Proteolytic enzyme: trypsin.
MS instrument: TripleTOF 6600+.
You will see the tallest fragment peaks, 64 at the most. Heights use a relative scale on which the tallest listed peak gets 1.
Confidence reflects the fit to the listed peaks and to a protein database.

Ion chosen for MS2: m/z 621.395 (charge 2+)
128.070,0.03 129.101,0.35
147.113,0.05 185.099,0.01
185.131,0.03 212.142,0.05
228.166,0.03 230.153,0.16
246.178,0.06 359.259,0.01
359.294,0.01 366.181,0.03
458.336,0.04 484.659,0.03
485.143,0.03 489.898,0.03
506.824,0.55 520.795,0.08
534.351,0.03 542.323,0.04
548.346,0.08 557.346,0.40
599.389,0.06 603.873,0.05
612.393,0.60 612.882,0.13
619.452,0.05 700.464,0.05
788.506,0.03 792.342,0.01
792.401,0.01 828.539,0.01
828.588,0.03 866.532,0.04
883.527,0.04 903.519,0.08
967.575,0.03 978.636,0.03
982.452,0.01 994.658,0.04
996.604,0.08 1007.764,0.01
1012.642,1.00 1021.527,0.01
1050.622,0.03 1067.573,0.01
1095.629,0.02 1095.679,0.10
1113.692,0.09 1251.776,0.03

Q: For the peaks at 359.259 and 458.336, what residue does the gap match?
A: Peak-to-peak difference 99.077; matches valine (V), residue mass 99.068.

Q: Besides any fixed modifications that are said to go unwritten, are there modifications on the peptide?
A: The answer is no.

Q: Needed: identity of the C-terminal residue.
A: The residue is lysine (K).

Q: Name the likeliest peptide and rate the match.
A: KTPSKLEVIVK - confident, 99%

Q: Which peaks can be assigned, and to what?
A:
129.101: y1-H2O
147.113: y1
212.142: b2-H2O
230.153: b2
246.178: y2
359.259: y3
458.336: y4
506.824: y9++
542.323: b5
548.346: b10++
557.346: y10++
612.393: p-H2O++
612.882: p-NH3++
700.464: y6
828.539: y7
883.527: b8
996.604: b9
1012.642: y9
1095.679: b10
1113.692: y10

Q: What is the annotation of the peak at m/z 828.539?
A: That's y7 at m/z 828.539, in other words the last 7 residues (KLEVIVK), charge 1+.

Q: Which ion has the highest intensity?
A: The peak at m/z 1012.642 is assigned to y9, which represents the last 9 residues (PSKLEVIVK), charge 1+.

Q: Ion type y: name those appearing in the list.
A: y1, y2, y3, y4, y6, y7, y9 and y10.

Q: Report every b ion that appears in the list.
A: b2, b5, b8, b9 and b10.